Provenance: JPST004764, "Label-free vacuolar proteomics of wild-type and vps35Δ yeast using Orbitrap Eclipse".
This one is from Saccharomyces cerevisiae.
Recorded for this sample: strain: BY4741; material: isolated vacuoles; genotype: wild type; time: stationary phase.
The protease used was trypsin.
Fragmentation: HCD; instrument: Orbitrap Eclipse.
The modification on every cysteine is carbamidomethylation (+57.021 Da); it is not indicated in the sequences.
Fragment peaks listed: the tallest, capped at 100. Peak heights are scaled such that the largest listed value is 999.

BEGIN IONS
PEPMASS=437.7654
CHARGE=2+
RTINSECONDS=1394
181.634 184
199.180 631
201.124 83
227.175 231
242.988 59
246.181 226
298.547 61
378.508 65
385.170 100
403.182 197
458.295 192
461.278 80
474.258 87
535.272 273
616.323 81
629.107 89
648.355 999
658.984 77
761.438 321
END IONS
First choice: ILLSSDVK [98%]
Monoisotopic mass: 873.5171 Da
Backbone bonds with an ion: 4 of 7
Organism: Saccharomyces cerevisiae
Neutral mass: 873.516 Da
Order taken from the database: S4-D6, V7-K8
Annotation: 246.181 = y2; 535.272 = y5; 648.355 = y6; 761.438 = y7; 227.175 = b2; 199.180 = a2; 201.124 = internal-LS; 403.182 = internal-LSSD